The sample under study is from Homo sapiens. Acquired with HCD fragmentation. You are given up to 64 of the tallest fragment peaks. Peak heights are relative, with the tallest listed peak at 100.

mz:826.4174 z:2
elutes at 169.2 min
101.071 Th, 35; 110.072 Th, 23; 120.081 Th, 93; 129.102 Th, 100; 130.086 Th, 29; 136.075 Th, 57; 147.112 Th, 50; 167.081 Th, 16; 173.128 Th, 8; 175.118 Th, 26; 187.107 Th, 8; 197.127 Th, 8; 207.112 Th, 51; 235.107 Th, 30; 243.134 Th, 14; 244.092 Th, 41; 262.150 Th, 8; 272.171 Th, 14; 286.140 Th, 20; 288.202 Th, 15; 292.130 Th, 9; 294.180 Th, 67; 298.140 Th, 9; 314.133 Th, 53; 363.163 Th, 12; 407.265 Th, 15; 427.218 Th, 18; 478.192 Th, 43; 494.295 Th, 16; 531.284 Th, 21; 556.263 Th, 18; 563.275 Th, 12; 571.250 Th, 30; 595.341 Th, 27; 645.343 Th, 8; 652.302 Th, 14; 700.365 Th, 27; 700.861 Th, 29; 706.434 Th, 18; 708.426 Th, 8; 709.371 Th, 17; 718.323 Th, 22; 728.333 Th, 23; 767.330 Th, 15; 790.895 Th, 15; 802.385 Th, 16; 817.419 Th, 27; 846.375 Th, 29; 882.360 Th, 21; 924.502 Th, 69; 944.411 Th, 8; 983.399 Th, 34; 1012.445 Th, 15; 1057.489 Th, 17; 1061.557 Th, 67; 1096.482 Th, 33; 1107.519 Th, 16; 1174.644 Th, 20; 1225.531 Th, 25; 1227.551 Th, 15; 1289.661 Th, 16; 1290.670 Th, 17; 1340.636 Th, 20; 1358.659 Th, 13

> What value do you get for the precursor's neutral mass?
Subtract 1.00728 from the m/z and multiply the result by 2: 1650.820 Da.

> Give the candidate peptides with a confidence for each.
AYQDLHSEITSLFK - high

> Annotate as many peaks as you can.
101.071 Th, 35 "imm(Q)"; 110.072 Th, 23 "imm(H)"; 120.081 Th, 93 "imm(F)"; 129.102 Th, 100 "y(1)-H2O"; 130.086 Th, 29 "y(1)-NH3"; 136.075 Th, 57 "imm(Y)"; 147.112 Th, 50 "y(1)"; 167.081 Th, 16 "unknown"; 173.128 Th, 8 "unknown"; 175.118 Th, 26 "unknown"; 187.107 Th, 8 "unknown"; 197.127 Th, 8 "unknown"; 207.112 Th, 51 "a(2)"; 235.107 Th, 30 "b(2)"; 243.134 Th, 14 "int. EI"; 244.092 Th, 41 "int. QD"; 262.150 Th, 8 "unknown"; 272.171 Th, 14 "unknown"; 286.140 Th, 20 "unknown"; 288.202 Th, 15 "unknown"; 292.130 Th, 9 "int. YQ"; 294.180 Th, 67 "y(2)"; 298.140 Th, 9 "unknown"; 314.133 Th, 53 "unknown"; 363.163 Th, 12 "b(3)"; 407.265 Th, 15 "y(3)"; 427.218 Th, 18 "unknown"; 478.192 Th, 43 "b(4)"; 494.295 Th, 16 "y(4)"; 531.284 Th, 21 "y(9)++"; 556.263 Th, 18 "unknown"; 563.275 Th, 12 "unknown"; 571.250 Th, 30 "unknown"; 595.341 Th, 27 "y(5)"; 645.343 Th, 8 "y(11)++"; 652.302 Th, 14 "unknown"; 700.365 Th, 27 "y(12)-H2O++"; 700.861 Th, 29 "y(12)-NH3++"; 706.434 Th, 18 "unknown"; 708.426 Th, 8 "y(6)"; 709.371 Th, 17 "y(12)++"; 718.323 Th, 22 "unknown"; 728.333 Th, 23 "b(6)"; 767.330 Th, 15 "unknown"; 790.895 Th, 15 "y(13)++"; 802.385 Th, 16 "unknown"; 817.419 Th, 27 "prec-H2O++"; 846.375 Th, 29 "unknown"; 882.360 Th, 21 "unknown"; 924.502 Th, 69 "y(8)"; 944.411 Th, 8 "b(8)"; 983.399 Th, 34 "unknown"; 1012.445 Th, 15 "unknown"; 1057.489 Th, 17 "b(9)"; 1061.557 Th, 67 "y(9)"; 1096.482 Th, 33 "unknown"; 1107.519 Th, 16 "unknown"; 1174.644 Th, 20 "y(10)"; 1225.531 Th, 25 "unknown"; 1227.551 Th, 15 "b(11)-H2O"; 1289.661 Th, 16 "y(11)"; 1290.670 Th, 17 "y(11) iso1"; 1340.636 Th, 20 "b(12)-H2O"; 1358.659 Th, 13 "b(12)"

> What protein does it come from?
Mucin-13 (MUC13, Q9H3R2), residues 237 to 250.

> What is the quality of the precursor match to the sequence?
The calculated m/z equals 826.4199; accordingly, the error equals -3.1 ppm.